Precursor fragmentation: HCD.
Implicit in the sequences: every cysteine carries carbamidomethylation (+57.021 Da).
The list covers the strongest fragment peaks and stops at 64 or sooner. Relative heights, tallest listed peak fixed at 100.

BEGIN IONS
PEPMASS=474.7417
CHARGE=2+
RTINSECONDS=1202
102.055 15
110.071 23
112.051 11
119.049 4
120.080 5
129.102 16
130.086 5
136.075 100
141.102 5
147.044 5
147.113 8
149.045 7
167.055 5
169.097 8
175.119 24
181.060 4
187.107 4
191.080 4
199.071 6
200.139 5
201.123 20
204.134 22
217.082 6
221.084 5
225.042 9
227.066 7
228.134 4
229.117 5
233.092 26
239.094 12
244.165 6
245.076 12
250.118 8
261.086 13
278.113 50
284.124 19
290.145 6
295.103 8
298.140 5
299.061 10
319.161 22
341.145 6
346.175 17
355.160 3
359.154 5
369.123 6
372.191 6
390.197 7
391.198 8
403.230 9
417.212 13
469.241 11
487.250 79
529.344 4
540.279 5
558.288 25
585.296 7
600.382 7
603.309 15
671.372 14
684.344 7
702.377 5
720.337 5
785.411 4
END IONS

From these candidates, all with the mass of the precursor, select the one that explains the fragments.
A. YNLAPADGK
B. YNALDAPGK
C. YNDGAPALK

Candidate A, YNLAPADGK. b and y ions that find a matching peak: 10 for A, 6 for B and 4 for C.

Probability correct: 0.99
Peak identities: 129.10: y1-H2O, 130.09: y1-NH3, 136.08: Imm-Y, 141.10: internal-AP-CO, 147.11: y1, 169.10: internal-AP, 187.11: y2-NH3, 200.14: internal-NL-CO, 204.13: y2, 228.13: internal-NL, 250.12: a2, 261.09: b2-NH3, 278.11: b2, 284.12: internal-PAD, 319.16: y3, 341.15: internal-PADG, 355.16: internal-APAD, 372.19: y4-H2O, 390.20: y4, 391.20: b3, 469.24: y5-H2O, 487.25: y5, 540.28: y6-H2O, 558.29: y6, 671.37: y7, 785.41: y8